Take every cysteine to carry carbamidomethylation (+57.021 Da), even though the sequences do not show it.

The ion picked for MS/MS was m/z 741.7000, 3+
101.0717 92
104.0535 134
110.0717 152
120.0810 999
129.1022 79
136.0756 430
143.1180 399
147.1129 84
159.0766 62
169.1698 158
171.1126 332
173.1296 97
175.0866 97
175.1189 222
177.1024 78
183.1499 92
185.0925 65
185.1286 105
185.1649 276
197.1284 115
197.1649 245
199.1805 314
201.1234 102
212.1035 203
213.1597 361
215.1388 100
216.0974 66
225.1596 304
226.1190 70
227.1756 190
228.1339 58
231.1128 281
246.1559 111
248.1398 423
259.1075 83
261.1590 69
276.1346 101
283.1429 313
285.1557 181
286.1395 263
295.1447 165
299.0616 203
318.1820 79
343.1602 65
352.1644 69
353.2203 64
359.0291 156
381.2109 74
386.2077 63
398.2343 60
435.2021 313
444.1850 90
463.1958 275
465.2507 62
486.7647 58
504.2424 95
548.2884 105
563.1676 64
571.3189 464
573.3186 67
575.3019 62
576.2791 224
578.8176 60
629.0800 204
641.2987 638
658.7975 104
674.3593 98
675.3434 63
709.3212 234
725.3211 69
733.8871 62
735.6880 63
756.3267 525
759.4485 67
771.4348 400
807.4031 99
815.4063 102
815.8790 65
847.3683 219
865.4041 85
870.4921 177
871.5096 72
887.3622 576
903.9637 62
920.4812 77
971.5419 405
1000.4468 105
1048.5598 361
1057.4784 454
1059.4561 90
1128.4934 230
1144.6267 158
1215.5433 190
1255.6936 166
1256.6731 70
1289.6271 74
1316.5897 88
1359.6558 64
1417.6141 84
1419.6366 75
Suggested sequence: QFGFIVLTTSAGIMDHEEAR via the M+1 peak, probability 0.80 / Q[+0.9840]FGFIVLTTSAGIMDHEEAR, probability 0.10
A deamidated peptide is hard to tell from a heavier isotope of the unmodified one.
Protein: Small ribosomal subunit protein uS8 (RPS15A, P62244) | Residues: 98-117 | Taxon: Homo sapiens | Neutral mass: 2222.078 Da (M+1 peak)
Ion assignments, assuming the first: {"120.0810": "imm(F)", "641.2987": "y_5", "887.3622": "y_7", "756.3267": "y_6", "1057.4784": "y_9", "248.1398": "a_2", "463.1958": "b_4-NH3", "709.3212": "y_13²⁺", "576.2791": "b_5-NH3", "175.1189": "y_1", "1215.5433": "y_11", "110.0717": "imm(H)", "104.0535": "imm(M)", "246.1559": "y_2", "1000.4468": "y_8", "658.7975": "y_12²⁺", "815.4063": "y_15²⁺", "276.1346": "b_2", "674.3593": "b_6-H2O", "504.2424": "y_4", "101.0717": "a_1", "444.1850": "y_7²⁺", "1316.5897": "y_12", "259.1075": "b_2-NH3", "318.1820": "int GFI", "352.1644": "int FGF", "216.0974": "int SAG", "675.3434": "b_6-NH3", "735.6880": "p-NH3³⁺", "575.3019": "b_5-H2O", "465.2507": "int FGFI"}

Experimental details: Species of origin: Homo sapiens. Experimental condition: material: formalin-fixed paraffin-embedded tumor tissue; clinical group: diffuse large B-cell lymphoma; mixed: patient tumor and super-SILAC cell line standard; extract: tryptic peptides, strong anion exchange fractionation. The digest was prepared with trypsin. Note that fragmentation was by HCD.